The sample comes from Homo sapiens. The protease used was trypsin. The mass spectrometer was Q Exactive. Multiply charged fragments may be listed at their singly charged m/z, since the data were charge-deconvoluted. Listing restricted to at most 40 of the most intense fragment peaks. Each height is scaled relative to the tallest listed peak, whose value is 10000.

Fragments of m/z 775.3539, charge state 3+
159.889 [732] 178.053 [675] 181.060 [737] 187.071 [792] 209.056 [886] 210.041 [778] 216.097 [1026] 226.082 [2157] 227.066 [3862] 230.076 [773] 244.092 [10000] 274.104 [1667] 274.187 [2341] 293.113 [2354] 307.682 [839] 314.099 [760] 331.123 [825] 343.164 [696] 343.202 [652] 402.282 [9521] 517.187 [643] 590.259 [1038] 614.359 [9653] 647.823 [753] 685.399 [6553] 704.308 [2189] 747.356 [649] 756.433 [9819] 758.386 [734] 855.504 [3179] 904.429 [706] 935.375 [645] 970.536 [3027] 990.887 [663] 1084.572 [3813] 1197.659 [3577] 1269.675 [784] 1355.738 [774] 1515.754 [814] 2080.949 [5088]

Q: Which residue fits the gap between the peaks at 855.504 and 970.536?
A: gap=115.032; residue=aspartate (D); residue mass=115.027

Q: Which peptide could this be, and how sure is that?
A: DQSGEYEC(+57.02)SALNDVAAPDVRK
P(correct): 0.99

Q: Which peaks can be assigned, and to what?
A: 187.071 internal GE; 216.097 a2; 226.082 b2-H2O; 227.066 b2-NH3; 230.076 internal ND; 244.092 b2; 274.104 internal SGE; 293.113 internal EY; 307.682 y5 2+; 314.099 b3-NH3; 331.123 b3; 343.202 y6 2+; 402.282 y3; 517.187 b5; 614.359 y5; 685.399 y6; 756.433 y7; 758.386 y14 2+; 855.504 y8; 904.429 y16 2+; 970.536 y9; 1084.572 y10; 1197.659 y11; 1355.738 y13; 1515.754 y14; 2080.949 y19

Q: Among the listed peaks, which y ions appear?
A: y3, y5, y6, y7, y8, y9, y10, y11, y13, y14, y16 and y19.

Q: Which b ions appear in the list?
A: b2, b3 and b5.